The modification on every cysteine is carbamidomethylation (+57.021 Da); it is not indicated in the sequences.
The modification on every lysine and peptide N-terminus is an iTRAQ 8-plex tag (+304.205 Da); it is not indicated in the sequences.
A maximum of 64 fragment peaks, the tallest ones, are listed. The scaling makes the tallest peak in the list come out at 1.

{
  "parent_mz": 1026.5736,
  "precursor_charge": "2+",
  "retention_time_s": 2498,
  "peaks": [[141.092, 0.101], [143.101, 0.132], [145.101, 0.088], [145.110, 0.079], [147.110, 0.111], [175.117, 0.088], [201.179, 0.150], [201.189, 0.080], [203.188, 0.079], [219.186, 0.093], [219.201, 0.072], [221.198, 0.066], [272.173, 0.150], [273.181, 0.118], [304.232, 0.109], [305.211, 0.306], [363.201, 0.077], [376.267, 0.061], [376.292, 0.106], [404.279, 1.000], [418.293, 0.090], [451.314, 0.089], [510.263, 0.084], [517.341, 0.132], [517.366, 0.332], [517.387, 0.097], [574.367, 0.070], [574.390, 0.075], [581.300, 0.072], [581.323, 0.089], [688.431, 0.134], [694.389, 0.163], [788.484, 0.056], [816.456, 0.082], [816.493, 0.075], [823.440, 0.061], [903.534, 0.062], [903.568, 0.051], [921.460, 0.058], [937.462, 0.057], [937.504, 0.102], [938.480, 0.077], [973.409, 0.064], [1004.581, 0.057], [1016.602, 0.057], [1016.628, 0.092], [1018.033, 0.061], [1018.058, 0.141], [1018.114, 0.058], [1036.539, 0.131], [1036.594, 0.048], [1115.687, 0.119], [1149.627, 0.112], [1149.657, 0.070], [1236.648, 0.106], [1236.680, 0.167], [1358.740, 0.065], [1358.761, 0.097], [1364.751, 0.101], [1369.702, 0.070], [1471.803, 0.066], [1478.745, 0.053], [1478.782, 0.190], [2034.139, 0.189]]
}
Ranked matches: {"VIGNQSLVNELAFTSR": 0.99}
PTMs: only the fixed ones
Molecular formula: C83[13C]7H150N25[15N]O28
Theoretical neutral mass: 2051.1318 Da
Error: +0.4 ppm
Matched intensity: 48%
Backbone bonds with an ion: 14 of 15
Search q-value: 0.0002
Protein: Enoyl-CoA hydratase 1 (ECH1, A0ABI8AAK7)
Location: 207-222
Assignments: 404.279 is b1, 517.366 is b2, 305.211 is intact tag, 694.389 is y6, 1018.058 is precursor-NH3(2+), 688.431 is b4, 1036.539 is y9, 1115.687 is b8, 1149.627 is y10, 376.292 is a1, 1236.648 is y11, 1358.761 is b10, 175.117 is y1, 510.263 is y4, 363.201 is y3, 574.390 is b3, 816.493 is b5, 581.300 is y5, 903.534 is b6, 823.440 is y7, 937.462 is y8, 1016.602 is b7, 1478.745 is y13

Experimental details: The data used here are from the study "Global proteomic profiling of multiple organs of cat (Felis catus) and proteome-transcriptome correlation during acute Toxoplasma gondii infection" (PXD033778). The sample derives from Felis catus. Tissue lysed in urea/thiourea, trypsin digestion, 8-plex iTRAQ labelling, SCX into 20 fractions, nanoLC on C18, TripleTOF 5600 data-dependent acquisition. Conditions of this sample: time: 7 days post-infection. The digesting enzyme was trypsin. Spectra were acquired on TripleTOF 5600.